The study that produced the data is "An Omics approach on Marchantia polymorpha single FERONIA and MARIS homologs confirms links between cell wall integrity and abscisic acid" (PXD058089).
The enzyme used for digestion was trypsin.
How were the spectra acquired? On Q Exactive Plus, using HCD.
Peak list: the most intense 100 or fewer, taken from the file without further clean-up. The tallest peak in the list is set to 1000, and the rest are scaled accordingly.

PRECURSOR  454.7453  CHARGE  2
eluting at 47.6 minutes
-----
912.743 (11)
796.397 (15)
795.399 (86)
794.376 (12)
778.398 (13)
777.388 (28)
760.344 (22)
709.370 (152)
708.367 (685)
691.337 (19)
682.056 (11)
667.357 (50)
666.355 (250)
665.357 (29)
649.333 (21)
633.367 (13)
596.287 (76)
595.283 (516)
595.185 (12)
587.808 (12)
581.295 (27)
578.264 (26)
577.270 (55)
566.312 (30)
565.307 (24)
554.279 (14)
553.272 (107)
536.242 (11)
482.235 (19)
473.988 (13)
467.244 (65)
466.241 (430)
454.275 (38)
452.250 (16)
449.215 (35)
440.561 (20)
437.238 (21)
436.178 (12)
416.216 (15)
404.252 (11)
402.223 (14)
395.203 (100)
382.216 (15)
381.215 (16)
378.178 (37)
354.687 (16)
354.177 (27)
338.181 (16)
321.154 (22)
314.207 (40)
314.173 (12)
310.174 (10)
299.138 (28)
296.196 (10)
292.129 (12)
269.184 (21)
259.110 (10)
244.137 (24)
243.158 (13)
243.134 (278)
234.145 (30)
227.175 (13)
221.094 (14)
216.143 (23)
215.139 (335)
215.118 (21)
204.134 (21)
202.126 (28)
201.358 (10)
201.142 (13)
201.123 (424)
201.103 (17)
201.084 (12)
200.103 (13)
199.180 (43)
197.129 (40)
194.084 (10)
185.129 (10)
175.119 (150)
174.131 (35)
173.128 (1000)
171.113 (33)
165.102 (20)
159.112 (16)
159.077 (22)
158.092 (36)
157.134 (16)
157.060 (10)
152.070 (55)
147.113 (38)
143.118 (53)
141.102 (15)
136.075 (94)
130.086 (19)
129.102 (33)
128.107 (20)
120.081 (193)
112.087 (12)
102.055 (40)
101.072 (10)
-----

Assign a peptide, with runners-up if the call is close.
#1 SLLEAGYR (98%)

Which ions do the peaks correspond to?
102.055 → E immonium
112.087 → R-NH3 immonium
136.075 → Y immonium
158.092 → y(1)-NH3
173.128 → a(2)
174.131 → a(2) M+1
175.119 → y(1)
199.180 → internal LL-CO
201.123 → b(2)
202.126 → b(2) M+1
215.139 → internal LE-CO
216.143 → internal LE-CO M+1
221.094 → internal GY
227.175 → internal LL
243.134 → internal LE
244.137 → internal LE M+1
292.129 → internal AGY
296.196 → b(3)-H2O
314.173 → internal LEA
314.207 → b(3)
321.154 → y(2)-NH3
338.181 → y(2)
354.687 → y(6)++
378.178 → y(3)-NH3
395.203 → y(3)
402.223 → y(7)-H2O++
449.215 → y(4)-NH3
466.241 → y(4)
467.244 → y(4) M+1
577.270 → y(5)-H2O
595.283 → y(5)
596.287 → y(5) M+1
691.337 → y(6)-NH3
708.367 → y(6)
709.370 → y(6) M+1

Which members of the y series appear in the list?
y1, y2, y3, y4, y5 and y6.

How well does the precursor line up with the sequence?
The calculated value is m/z 454.7454, and the resulting error is -0.3 ppm.

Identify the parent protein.
NAD-dependent epimerase/dehydratase domain-containing protein (AXG93_815s1630, A0A176W0A0), residues 30 to 37.